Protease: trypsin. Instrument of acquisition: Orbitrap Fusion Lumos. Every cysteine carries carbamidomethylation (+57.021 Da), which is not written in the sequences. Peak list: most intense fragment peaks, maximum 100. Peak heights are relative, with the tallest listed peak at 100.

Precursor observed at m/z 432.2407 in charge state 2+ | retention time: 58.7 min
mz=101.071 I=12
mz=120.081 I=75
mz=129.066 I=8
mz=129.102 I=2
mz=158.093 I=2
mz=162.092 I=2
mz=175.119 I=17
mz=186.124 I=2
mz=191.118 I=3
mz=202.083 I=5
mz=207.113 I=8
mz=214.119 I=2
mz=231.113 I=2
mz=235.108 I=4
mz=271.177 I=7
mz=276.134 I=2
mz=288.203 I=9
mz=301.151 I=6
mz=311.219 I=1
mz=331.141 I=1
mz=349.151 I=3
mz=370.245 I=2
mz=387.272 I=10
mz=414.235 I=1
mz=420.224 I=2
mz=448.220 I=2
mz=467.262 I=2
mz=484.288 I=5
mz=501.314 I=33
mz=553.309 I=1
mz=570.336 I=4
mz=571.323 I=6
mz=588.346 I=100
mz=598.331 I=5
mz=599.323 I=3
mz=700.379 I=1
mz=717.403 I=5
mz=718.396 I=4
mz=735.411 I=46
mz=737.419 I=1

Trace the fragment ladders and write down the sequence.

The precursor's neutral mass is 862.467 Da, given m/z 432.2407 and charge 2+.

y-ion series, C-terminus onward, starting at 19.018 (water plus a proton):
y1 175.119: +156.101 = R
y2 288.203: +113.084 = L/I
y3 387.272: +99.069 = V
y4 501.314: +114.042 = N
y5 588.346: +87.032 = S
y6 735.411: +147.065 = F
Gap from the last y ion to MH+: 128.06 = a gap (could be Q, or A + G, in either order)

b ladder from the N-terminus, baseline proton = 1.007:
b? 129.066: +128.059 = a gap (could be Q, or A + G, in either order)
b? 276.134: +147.068 = F

From these steps alone: [128.059 Da]FSNVLR. Read L as L or I.

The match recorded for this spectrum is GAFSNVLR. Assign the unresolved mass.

GA weighs 128.059, for the gap of 128.059.
The peptide's calculated mass is 862.466 Da.

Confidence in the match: 99%
Fragment assignments: 588.346 [y5], 120.081 [imm(F)], 735.411 [y6], 501.314 [y4], 175.119 [y1], 101.071 [a2], 387.272 [y3], 288.203 [y2], 207.113 [int. FS-CO], 129.066 [b2], 271.177 [y2-NH3], 301.151 [int. SNV], 571.323 [y5-NH3], 202.083 [int. SN], 717.403 [y6-H2O], 484.288 [y4-NH3], 235.108 [int. FS], 570.336 [y5-H2O], 349.151 [int. FSN], 448.220 [int. FSNV], 158.093 [y1-NH3], 370.245 [y3-NH3], 214.119 [int. NV], 276.134 [b3], 186.124 [int. NV-CO], 331.141 [int. FSN-H2O], 414.235 [int. SNVL]